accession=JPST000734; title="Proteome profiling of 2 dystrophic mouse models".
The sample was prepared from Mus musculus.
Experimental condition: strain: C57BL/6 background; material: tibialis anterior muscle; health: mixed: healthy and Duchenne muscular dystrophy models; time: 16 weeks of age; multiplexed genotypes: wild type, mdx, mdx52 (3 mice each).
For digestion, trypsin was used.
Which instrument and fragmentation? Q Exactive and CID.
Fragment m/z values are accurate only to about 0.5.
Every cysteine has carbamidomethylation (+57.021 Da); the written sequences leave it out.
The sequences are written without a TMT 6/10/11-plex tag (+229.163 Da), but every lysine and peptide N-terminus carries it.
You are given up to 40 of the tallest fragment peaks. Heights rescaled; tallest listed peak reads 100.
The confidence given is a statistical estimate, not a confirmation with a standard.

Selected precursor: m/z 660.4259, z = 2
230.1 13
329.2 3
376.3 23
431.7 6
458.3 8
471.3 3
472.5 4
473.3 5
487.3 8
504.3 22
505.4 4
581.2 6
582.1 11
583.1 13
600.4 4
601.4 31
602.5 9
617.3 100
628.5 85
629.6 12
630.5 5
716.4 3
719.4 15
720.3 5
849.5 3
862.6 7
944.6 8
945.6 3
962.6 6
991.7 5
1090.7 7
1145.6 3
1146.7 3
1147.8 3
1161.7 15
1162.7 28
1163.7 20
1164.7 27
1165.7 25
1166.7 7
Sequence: FQVVIQK
Estimated confidence: fairly high
Molecular formula: C57[13C]8H108N12[15N]2O14; Calculated mass: 1318.8379 Da; Backbone bonds with an ion: 5 of 6; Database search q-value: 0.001; From protein: Trafficking protein particle complex subunit 6A (Trappc6a, Q78XR0); Taxon: Mus musculus; Neutral mass: 1318.837 Da
Ions assigned:
376.3	y(1)
472.5	y(6)^2+
487.3	b(2)-18 or y(2)-17
504.3	y(2)
600.4	y(3)-17
617.3	y(3)
716.4	y(4)
944.6	b(6)
945.6	b(6) iso1